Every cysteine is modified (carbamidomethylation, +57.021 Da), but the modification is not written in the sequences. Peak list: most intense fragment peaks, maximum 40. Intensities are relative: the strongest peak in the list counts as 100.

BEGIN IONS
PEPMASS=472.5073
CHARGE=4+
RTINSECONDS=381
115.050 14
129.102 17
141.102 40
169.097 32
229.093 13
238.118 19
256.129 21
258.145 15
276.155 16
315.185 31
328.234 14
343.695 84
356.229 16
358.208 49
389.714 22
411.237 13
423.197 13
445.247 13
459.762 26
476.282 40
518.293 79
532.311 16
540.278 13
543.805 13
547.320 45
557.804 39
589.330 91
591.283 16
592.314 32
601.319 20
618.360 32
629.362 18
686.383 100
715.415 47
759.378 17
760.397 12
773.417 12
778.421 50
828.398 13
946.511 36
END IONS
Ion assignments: [(276.16, "y2+"), (518.29, "y3+"), (589.33, "y4+"), (686.38, "y5+"), (343.70, "y5++"), (773.42, "y6+"), (356.23, "b2+"), (778.42, "b6+"), (389.71, "b6++"), (946.51, "b8+"), (557.80, "b10++"), (601.32, "b11++"), (129.10, "y1-H2O+"), (258.15, "y2-H2O+"), (592.31, "b11-H2O++"), (328.23, "a2+"), (141.10, "int(PA-CO)"), (169.10, "int(PA)"), (238.12, "int(PAS-H2O)"), (256.13, "int(PAS)"), (411.24, "int(PAK[+114.0429])"), (423.20, "int(LDGH)"), (540.28, "int(PAK[+114.0429]E)")]
Sequence: K[+114.0429]LLDGHPAPASPAK[+114.0429]EK, moderate
Measured neutral mass: 1886.000 Da

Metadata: This one is from Mus musculus. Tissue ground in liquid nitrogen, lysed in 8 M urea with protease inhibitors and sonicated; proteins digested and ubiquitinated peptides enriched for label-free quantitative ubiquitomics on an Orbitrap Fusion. Proteolysis was carried out with trypsin. MS instrument: Orbitrap Fusion | fragmentation: HCD.